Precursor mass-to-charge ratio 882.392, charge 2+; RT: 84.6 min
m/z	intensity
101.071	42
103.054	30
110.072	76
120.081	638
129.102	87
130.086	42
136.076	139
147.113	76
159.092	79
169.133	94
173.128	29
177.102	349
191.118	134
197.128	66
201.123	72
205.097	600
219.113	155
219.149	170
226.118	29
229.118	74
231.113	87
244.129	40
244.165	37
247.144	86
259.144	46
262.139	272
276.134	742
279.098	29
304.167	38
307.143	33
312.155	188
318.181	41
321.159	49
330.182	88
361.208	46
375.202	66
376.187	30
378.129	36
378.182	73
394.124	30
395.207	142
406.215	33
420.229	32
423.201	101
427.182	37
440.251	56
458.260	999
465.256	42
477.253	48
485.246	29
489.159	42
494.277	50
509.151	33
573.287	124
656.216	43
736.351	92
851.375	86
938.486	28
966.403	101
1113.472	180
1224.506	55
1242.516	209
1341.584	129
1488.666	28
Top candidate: GFAFVEFDDYDPVDK (prob. 99%)
Formula: C83H110N16O27
Monoisotopic mass: 1762.7726 Da
Share of listed intensity explained: 85%
Cleavages seen: 13 of 14
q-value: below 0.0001
Stretches of unproven order: G1-F2
Matched peaks: {"147.113": "y1", "262.139": "y2", "361.208": "y3", "458.260": "y4", "573.287": "y5", "736.351": "y6", "851.375": "y7", "966.403": "y8", "1113.472": "y9", "1242.516": "y10", "1341.584": "y11", "205.097": "b2", "276.134": "b3", "423.201": "b4", "129.102": "y1-H2O", "130.086": "y1-NH3", "244.129": "y2-H2O", "440.251": "y4-H2O", "1224.506": "y10-H2O", "177.102": "a2", "395.207": "a4", "169.133": "internal PV-CO", "191.118": "internal FA-CO", "197.128": "internal PV", "201.123": "internal VE-CO", "219.113": "internal FA", "219.149": "internal FV-CO", "229.118": "internal VE", "247.144": "internal FV", "279.098": "internal DY", "312.155": "internal DPV", "318.181": "internal AFV", "376.187": "internal FVE", "378.129": "internal FDD", "394.124": "internal DDY", "427.182": "internal DPVD", "509.151": "internal DDYD", "120.081": "F immonium", "136.076": "Y immonium"}

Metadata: Sample organism: Drosophila melanogaster. Protein cleavage by trypsin. Recorded with HCD fragmentation (instrument: Q Exactive).